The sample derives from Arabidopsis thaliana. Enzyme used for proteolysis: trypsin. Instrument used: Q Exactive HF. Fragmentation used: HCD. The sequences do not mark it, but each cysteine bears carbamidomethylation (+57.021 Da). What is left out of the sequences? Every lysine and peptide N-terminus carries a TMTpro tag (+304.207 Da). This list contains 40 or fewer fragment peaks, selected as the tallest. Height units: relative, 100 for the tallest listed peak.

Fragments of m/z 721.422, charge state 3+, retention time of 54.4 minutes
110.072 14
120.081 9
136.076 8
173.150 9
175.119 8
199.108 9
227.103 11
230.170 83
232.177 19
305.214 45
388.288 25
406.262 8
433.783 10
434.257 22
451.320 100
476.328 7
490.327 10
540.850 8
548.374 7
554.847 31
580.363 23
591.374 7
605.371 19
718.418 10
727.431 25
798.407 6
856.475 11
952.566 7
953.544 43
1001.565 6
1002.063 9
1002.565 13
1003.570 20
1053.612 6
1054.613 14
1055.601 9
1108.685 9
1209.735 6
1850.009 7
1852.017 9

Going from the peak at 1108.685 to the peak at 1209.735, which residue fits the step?
That is a gap of 101.050, so it matches threonine (T) (residue mass 101.048).

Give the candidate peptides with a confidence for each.
EKLETPEFEK - almost certain

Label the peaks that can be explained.
451.320 y(1) | 580.363 y(2) | 727.431 y(3) | 856.475 y(4) | 434.257 b(1) | 433.783 b(2)++ | 490.327 b(3)++ | 1108.685 b(4) | 554.847 b(4)++ | 1209.735 b(5) | 605.371 b(5)++ | 718.418 b(7)++ | 406.262 a(1) | 199.108 int(TP) | 227.103 int(PE) | 120.081 immonium F | 305.214 intact tag

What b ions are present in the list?
b1, b2, b3, b4, b5 and b7.

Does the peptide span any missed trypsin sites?
1 left uncut: after K2.

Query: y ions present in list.
y1, y2, y3 and y4.